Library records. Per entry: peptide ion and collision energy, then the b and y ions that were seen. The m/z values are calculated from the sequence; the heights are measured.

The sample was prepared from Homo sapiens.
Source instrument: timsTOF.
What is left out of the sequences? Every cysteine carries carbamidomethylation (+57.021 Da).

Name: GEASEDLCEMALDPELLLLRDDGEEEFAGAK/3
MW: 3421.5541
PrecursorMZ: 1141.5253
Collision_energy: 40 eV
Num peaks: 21
345.140 68 b4
474.183 68 b5
589.210 24 b6
702.294 100 b7
831.920 69 y15(2+)
862.325 51 b8
880.405 35 y8
991.367 35 b9
1001.510 59 y18(2+)
1059.023 66 y19(2+)
1115.566 61 y20(2+)
1122.408 21 b10
1151.084 34 y21(2+)
1193.445 43 b11
1216.604 75 y22(2+)
1243.575 66 b22(2+)
1281.126 35 y23(2+)
1306.529 18 b12
1361.141 32 y24(2+)
1417.683 78 y25(2+)
1421.556 26 b13

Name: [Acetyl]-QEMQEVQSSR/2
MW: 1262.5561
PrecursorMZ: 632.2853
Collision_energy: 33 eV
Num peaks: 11
300.119 39 b2
349.183 88 y3
431.159 32 b3
477.242 100 y4
559.218 46 b4
576.310 54 y5
688.261 54 b5
705.353 70 y6
833.411 64 y7
964.452 23 y8
1093.494 51 y9

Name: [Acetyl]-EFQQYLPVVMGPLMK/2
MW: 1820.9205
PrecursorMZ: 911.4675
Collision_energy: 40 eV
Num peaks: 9
391.237 28 y3
447.187 59 b3
488.290 54 y4
545.312 43 y5
575.246 37 b4
676.352 26 y6
738.309 36 b5
971.542 100 y9
1084.626 43 y10

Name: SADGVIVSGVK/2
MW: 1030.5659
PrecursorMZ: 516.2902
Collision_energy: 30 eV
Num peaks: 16
246.181 3 y2
274.103 11 b3
303.203 14 y3
331.125 15 b4
390.235 15 y4
430.193 10 b5
489.303 36 y5
543.277 5 b6
602.387 100 y6
701.456 21 y7
729.378 2 b8
758.477 55 y8
786.399 2 b9
873.504 91 y9
885.468 4 b10
944.541 5 y10

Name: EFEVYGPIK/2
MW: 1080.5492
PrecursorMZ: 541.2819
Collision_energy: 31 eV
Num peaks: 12
260.197 24 y2
277.118 8 b2
357.250 36 y3
406.161 12 b3
414.271 51 y4
505.229 18 b4
577.334 100 y5
668.293 11 b5
676.403 86 y6
725.314 16 b6
805.445 52 y7
952.514 15 y8

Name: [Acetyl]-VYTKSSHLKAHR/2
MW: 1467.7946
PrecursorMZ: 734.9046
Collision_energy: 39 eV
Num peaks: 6
305.150 78 b2
534.292 86 b4
621.324 66 b5
761.453 52 y6
848.485 100 y7
935.517 57 y8

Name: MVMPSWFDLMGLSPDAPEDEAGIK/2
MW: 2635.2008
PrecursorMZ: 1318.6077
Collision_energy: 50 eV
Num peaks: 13
362.157 88 b3
632.325 100 y6
732.321 53 b6
858.420 91 y8
879.389 33 b7
929.457 50 y9
1141.537 68 y11
1228.569 69 y12
1238.541 57 b10
1398.675 52 y14
1408.646 43 b12
1495.678 26 b13
1529.715 33 y15

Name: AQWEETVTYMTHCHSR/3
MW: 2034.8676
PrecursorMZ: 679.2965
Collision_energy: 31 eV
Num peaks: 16
386.182 32 b3
399.210 50 y3
559.241 39 y4
596.753 75 y9(2+)
644.267 45 b5
646.287 61 y10(2+)
696.299 24 y5
696.811 81 y11(2+)
761.332 61 y12(2+)
797.347 47 y6
825.854 60 y13(2+)
844.384 29 b7
918.893 100 y14(2+)
928.388 32 y7
1192.499 61 y9
1291.567 32 y10

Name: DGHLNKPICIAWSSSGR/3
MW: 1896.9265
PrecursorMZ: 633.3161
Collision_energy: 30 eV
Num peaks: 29
310.115 39 b3
333.172 52 b6(2+)
340.162 100 y6(2+)
381.698 22 b7(2+)
406.204 87 y4
423.199 42 b4
438.240 70 b8(2+)
493.237 52 y5
512.237 58 y9(2+)
518.256 54 b9(2+)
537.242 69 b5
574.798 34 b10(2+)
610.316 61 b11(2+)
617.306 54 y11(2+)
665.337 55 b6
679.316 70 y6
681.353 28 y12(2+)
703.356 34 b12(2+)
738.375 48 y13(2+)
750.353 34 y7
762.389 18 b7
790.388 42 b14(2+)
794.917 57 y14(2+)
863.437 28 y8
863.446 29 y15(2+)
875.473 43 b8
1023.468 43 y9
1035.504 48 b9
1219.625 25 b11

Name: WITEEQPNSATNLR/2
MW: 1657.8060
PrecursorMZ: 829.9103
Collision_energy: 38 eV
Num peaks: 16
300.171 27 b2
401.218 19 b3
402.246 8 y3
503.294 11 y4
530.261 15 b4
659.304 15 b5
661.363 23 y6
775.406 22 y7
787.362 37 b6
872.458 100 y8
1000.517 27 y9
1085.490 10 b9
1129.560 31 y10
1257.575 13 b11
1258.602 15 y11
1359.650 19 y12

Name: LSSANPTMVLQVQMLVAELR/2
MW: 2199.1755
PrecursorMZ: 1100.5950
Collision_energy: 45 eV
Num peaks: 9
473.235 60 b5
570.288 100 b6
587.351 57 y5
831.476 78 y7
901.445 99 b9
959.534 81 y8
1058.603 52 y9
1186.661 50 y10
1299.745 49 y11